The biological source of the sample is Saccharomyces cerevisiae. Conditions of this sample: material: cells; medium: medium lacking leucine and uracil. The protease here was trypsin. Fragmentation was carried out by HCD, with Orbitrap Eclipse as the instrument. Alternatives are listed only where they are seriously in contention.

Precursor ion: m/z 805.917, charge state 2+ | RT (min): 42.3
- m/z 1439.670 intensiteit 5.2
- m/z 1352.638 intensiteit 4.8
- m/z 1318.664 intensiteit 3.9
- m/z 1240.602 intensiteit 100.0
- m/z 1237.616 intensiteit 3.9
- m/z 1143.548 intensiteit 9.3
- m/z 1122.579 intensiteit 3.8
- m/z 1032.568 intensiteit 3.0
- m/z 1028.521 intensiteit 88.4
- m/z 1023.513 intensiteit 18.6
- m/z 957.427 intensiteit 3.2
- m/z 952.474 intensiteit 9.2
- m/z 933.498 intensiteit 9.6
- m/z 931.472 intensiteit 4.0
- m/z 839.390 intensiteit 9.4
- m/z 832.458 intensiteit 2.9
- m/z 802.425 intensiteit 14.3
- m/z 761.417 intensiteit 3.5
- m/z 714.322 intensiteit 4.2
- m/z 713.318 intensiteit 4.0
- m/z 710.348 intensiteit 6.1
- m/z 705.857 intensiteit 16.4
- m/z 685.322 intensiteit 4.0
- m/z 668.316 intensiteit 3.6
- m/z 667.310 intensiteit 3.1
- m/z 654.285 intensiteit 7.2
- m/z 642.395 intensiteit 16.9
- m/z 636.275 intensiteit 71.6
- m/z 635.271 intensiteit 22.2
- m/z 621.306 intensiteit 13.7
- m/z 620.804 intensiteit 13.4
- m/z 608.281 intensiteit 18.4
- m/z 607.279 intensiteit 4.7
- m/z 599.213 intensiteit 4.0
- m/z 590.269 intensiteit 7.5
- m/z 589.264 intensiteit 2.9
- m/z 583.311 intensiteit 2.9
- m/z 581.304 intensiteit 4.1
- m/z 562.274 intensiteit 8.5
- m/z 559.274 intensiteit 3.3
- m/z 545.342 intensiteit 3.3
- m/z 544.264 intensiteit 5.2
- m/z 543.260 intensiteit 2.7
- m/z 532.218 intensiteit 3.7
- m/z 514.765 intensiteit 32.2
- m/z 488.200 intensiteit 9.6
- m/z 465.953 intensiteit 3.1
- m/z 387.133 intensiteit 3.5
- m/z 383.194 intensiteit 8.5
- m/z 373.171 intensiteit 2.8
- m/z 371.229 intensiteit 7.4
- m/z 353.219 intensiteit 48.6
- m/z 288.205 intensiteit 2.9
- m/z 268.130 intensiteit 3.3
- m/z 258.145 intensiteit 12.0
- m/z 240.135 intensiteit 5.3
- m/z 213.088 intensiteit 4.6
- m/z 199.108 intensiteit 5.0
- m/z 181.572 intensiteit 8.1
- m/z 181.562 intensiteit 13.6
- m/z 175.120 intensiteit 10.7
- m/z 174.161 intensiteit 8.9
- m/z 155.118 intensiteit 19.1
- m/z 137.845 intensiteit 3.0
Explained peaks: 175.120: y1, 288.205: y2, 545.342: y4, 642.395: y5, 802.425: y6, 931.472: y7, 1028.521: y8, 514.765: y8^2+, 1143.548: y9, 1240.602: y10, 620.804: y10^2+, 705.857: y11^2+, 371.229: b3, 583.311: b5, 353.219: b3-H2O, 710.348: b12-NH3^2+, 213.088: PD internal, 240.135: SK[Acetyl]-H2O internal, 258.145: SK[Acetyl] internal, 383.194: K[Acetyl]PD internal, 387.133: PEC[Carbamidomethyl] internal, 599.213: PDPEC[Carbamidomethyl] internal, 621.306: y10^2+ M+1
ID: ISK[Acetyl]PDPEC[Carbamidomethyl]PSK[Acetyl]LR (confidence 0.90)
Theoretical neutral mass: 1609.8134 Da
Explained intensity: 56%
Bond coverage: 10 of 12
Taxon: Saccharomyces cerevisiae
Order not shown by the fragments: I1-S2, S10-K11